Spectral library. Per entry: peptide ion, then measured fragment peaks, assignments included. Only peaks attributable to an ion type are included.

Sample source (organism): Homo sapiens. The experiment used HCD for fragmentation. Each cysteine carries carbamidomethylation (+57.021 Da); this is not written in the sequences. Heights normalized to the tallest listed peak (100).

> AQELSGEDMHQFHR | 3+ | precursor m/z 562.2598
110.073 ... 41 <H immonium>,
120.082 ... 53 <F immonium>,
145.062 ... 11 <internal SG>,
175.120 ... 100 <y1>,
183.078 ... 37 <b2-17>,
200.104 ... 42 <b2>,
201.125 ... 12 <internal LS>,
258.111 ... 14 <internal QE>,
276.137 ... 37 <internal QF>,
302.100 ... 12 <internal GED>,
312.181 ... 51 <y2>,
329.148 ... 35 <b3>,
362.686 ... 29 <y5(2+)>,
428.209 ... 14 <y6(2+)>,
459.250 ... 63 <y3>,
485.722 ... 14 <y7(2+)>,
578.757 ... 34 <y9(2+)>,
587.313 ... 80 <y4>,
622.272 ... 87 <y10(2+)>,
678.812 ... 37 <y11(2+)>,
724.368 ... 40 <y5>,
734.332 ... 14 <y12-18(2+)>,
743.332 ... 10 <y12(2+)>,
743.836 ... 14 <y12(2+)+i>,
855.401 ... 34 <y6>,
970.435 ... 26 <y7>,
1156.501 ... 12 <y9>,
1243.524 ... 22 <y10>
ID confidence: confident, 99%